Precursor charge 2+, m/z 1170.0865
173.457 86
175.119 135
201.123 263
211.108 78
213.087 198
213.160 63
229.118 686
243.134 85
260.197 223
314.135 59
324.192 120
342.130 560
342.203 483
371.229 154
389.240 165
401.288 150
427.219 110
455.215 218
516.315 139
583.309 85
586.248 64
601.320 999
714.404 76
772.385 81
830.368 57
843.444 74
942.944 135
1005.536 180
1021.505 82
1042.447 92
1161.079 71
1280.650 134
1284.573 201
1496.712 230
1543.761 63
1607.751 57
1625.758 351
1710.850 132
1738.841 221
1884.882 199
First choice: EVILPEDNRVDTDEIPDELK 99%
PTMs: none; Chemical formula: C100H163N25O39; Calculated mass: 2338.1540 Da; Precursor error: +1.9 ppm; Cleavages seen: 11 of 19; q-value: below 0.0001; From protein: Lon protease (lon, Q8RHK0); Residues: 728-747
Peaks accounted for:
601.320	y5
229.118	b2
342.130	internal-PED
342.203	b3
1625.758	b14
201.123	a2
1496.712	b13
260.197	y2
1738.841	b15
455.215	internal-LPED
1884.882	y16
213.087	internal-PD
389.240	y3
371.229	y3-18
942.944	y16^2+
1280.650	b11
1710.850	a15
324.192	b3-18
583.309	b10^2+
243.134	internal-EI
772.385	y13^2+
211.108	b2-18
714.404	y6
843.444	y7
1161.079	prec-18^2+
213.160	internal-VI
1543.761	y13
1607.751	b14-18

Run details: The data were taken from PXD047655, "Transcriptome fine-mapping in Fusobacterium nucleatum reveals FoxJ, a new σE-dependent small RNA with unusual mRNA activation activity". The sample analysed here came from Fusobacterium nucleatum subsp. nucleatum ATCC 23726. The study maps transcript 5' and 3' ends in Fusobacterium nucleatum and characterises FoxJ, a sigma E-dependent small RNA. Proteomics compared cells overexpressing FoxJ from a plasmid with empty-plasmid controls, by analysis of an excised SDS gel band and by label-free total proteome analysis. Sample conditions: strain: ATCC 23726; material: cells; genome: NZ_CP028109.1. Peptides were produced with trypsin as the protease. For these measurements the instrument was Orbitrap Fusion and fragmentation was done by HCD.